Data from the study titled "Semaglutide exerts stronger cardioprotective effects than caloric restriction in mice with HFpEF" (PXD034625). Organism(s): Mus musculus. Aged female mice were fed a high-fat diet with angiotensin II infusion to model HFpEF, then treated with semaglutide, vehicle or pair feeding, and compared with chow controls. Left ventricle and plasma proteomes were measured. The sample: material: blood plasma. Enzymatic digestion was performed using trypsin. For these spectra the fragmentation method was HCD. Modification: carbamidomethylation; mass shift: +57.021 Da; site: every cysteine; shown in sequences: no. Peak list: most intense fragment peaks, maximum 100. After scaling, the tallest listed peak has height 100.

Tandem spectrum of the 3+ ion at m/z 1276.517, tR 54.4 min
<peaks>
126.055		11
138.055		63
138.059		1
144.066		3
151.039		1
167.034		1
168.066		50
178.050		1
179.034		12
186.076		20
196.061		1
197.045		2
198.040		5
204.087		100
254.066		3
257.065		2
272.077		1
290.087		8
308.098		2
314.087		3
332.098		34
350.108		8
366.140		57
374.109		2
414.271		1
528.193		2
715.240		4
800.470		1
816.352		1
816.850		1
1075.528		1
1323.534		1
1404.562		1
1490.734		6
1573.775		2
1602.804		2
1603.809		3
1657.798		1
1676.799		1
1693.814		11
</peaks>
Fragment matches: HexNAc fragment = 138.055; HexNAc fragment = 144.066; HexNAc-2H2O = 168.066; HexNAc-H2O = 186.076; HexNAc = 204.087; NeuGc-H2O = 290.087; NeuGc = 308.098; HexHexNAc = 366.140; y4 = 414.271; Hex2HexNAc = 528.193; y7 = 800.470; y9 = 1075.528; Y0 = 1490.734; Y1 = 1693.814
Peptide candidates:
#1 NSTLCDLCIGPLK carrying about 2336 Da of N-glycan of unsettled composition, taking the precursor as the M+1 isotope peak (prob. 90%)
Observed mass: 3826.529 Da